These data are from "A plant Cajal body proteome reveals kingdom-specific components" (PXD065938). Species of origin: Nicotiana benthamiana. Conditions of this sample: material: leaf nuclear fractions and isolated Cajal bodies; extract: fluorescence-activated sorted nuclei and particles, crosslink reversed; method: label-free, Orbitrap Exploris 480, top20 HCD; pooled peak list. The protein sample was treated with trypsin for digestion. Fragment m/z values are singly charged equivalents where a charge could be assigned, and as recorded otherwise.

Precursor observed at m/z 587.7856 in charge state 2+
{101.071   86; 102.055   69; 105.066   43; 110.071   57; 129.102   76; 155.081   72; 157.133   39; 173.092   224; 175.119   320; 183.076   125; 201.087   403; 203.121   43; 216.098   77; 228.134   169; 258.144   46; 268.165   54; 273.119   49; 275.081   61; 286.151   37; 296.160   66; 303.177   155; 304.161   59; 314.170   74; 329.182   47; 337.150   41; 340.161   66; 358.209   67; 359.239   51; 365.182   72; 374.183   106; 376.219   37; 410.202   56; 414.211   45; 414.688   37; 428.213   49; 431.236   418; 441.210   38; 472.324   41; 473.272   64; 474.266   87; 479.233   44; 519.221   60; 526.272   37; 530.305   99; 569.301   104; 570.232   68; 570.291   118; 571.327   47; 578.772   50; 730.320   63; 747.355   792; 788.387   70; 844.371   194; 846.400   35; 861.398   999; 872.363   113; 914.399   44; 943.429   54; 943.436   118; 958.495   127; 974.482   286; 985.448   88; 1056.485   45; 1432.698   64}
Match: EALNC[Carbamidomethyl]GVQQR [near certain, 99%]
Formula: C46H79N17O17S
Calculated mass: 1173.5561 Da
Explained intensity: 66%
Bond coverage: 7 of 9
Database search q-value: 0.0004
Neutral mass: 1173.557 Da
Stretches of unproven order: E1-A2, C5-G6
Fragment ions: 175.12 -> y1; 303.18 -> y2; 431.24 -> y3; 530.31 -> y4; 747.36 -> y6; 374.18 -> y6^2+; 861.40 -> y7; 974.48 -> y8; 201.09 -> b2; 314.17 -> b3; 428.21 -> b4; 286.15 -> y2-NH3; 414.21 -> y3-NH3; 844.37 -> y7-NH3; 479.23 -> y8-NH3^2+; 183.08 -> b2-H2O; 296.16 -> b3-H2O; 410.20 -> b4-H2O; 570.23 -> b5-H2O; 102.06 -> a1; 173.09 -> a2; 228.13 -> int. LN; 275.08 -> int. NC[Carbamidomethyl]; 101.07 -> imm. Q